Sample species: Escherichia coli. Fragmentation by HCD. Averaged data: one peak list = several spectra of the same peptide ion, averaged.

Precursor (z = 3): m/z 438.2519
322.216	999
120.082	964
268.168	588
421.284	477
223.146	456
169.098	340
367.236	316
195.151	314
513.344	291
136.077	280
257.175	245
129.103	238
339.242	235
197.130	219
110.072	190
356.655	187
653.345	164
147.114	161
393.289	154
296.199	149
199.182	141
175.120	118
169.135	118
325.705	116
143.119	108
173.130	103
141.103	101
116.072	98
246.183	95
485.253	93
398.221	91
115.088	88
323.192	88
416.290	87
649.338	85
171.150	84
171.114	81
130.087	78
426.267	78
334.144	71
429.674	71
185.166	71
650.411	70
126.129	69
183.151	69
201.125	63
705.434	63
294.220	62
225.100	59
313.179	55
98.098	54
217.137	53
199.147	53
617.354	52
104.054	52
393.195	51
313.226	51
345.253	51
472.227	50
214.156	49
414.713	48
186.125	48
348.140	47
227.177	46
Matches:
  FIHSPAFPAVVK (0.99)
Modified residues: none | Formula: C65H97N15O14 | Monoisotopic mass: 1311.7339 Da | Share of listed intensity explained: 37%
Marked peaks: [(147.114, "y1"), (246.183, "y2"), (345.253, "y3"), (173.130, "y3^2+"), (416.290, "y4"), (513.344, "y5"), (257.175, "y5^2+"), (398.221, "b3"), (485.253, "b4"), (653.345, "b6"), (129.103, "y1-H2O"), (130.087, "y1-NH3"), (268.168, "int. PAV"), (367.236, "int. PAVV"), (393.195, "int. HSPA"), (110.072, "imm H"), (120.082, "imm F")]